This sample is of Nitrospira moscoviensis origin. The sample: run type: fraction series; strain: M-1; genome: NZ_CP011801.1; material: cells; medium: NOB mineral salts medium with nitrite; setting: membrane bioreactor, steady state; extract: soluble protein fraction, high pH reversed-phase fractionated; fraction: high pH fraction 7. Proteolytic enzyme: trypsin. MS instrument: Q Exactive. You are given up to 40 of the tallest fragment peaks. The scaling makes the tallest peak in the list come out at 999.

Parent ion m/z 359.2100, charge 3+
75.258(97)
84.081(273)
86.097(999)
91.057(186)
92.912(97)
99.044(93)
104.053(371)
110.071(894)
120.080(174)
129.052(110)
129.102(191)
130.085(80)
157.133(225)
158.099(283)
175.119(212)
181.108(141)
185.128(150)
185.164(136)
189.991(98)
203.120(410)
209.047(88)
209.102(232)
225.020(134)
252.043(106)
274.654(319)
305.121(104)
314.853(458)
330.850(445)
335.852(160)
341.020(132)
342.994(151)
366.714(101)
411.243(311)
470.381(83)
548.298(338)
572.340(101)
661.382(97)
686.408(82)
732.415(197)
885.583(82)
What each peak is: 175.119 -> y1 +R, 411.243 -> y3 +HV, 548.298 -> y4 +H, 274.654 -> y4^2+, 661.382 -> y5 +I, 732.415 -> y6 +A, 366.714 -> y6^2+, 203.120 -> a2, 157.133 -> internal IA-28, 185.128 -> internal IA, 86.097 -> imm(L/I), 104.053 -> imm(M), 110.071 -> imm(H)
Match: MVIAIHHVR, secure, 99%
Calculated monoisotopic mass: 1074.6121 Da
Precursor mass error: -3.6 ppm
Intensity explained: 52%
Backbone bonds with an ion: 5 of 8
Measured neutral mass: 1074.608 Da